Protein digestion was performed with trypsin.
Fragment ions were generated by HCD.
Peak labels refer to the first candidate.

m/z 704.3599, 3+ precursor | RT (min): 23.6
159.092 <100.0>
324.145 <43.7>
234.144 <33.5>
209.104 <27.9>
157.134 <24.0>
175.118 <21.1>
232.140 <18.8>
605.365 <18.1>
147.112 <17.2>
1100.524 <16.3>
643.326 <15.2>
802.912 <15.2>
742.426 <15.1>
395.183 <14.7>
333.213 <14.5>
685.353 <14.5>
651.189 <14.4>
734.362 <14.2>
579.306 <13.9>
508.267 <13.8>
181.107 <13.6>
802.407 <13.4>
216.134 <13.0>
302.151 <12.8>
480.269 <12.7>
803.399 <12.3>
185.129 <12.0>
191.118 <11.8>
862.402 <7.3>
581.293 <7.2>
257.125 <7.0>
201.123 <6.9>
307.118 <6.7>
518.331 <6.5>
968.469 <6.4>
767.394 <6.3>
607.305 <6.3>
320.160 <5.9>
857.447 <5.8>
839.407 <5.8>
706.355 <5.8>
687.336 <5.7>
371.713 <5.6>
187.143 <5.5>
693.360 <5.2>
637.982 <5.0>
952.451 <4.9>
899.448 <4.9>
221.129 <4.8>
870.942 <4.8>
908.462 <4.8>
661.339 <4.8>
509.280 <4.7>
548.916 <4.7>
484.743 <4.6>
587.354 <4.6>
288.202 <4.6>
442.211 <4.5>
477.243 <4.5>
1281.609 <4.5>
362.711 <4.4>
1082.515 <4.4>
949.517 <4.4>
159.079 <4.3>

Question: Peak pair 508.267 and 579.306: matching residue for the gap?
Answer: Taking the difference yields 71.039, in agreement with alanine (A), residue mass 71.037.

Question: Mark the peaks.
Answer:
* 147.112 = y1 +K
* 234.144 = y2 +S
* 333.213 = y3 +V
* 518.331 = y5 +GK
* 605.365 = y6 +S
* 742.426 = y7 +H
* 371.713 = y7²⁺
* 857.447 = y8 +D
* 1100.524 = y10 +DQ
* 607.305 = y11²⁺ +L
* 693.360 = y13²⁺ +TA
* 802.407 = y15²⁺ +AF
* 870.942 = y16²⁺ +H
* 185.129 = b2 +AI
* 508.267 = b4 +WH
* 579.306 = b5 +A
* 216.134 = y2-H2O
* 587.354 = y6-H2O
* 362.711 = y7-H2O²⁺
* 968.469 = y9-NH3
* 484.743 = y9-NH3²⁺
* 1082.515 = y10-H2O
* 157.134 = a2
* 480.269 = a4
* 181.107 = int HA-CO
* 209.104 = int HA
* 302.151 = int AFT-H2O
* 320.160 = int AFT
* 324.145 = int WH
* 395.183 = int WHA
* 159.092 = imm W
* 802.912 = y15²⁺ iso1

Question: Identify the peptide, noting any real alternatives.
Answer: AIWHAFTALDQDHSGKVSK
Confidence: 99%

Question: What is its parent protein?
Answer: Switch-associated protein 70 (SWAP70, Q9UH65), residues 11 to 29.

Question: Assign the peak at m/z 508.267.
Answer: Peak m/z 508.267 -> b4: the first 4 residues (AIWH), charge 1+.

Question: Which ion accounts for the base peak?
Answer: The peak at m/z 159.092 comes from imm W, that is, the immonium ion of tryptophan.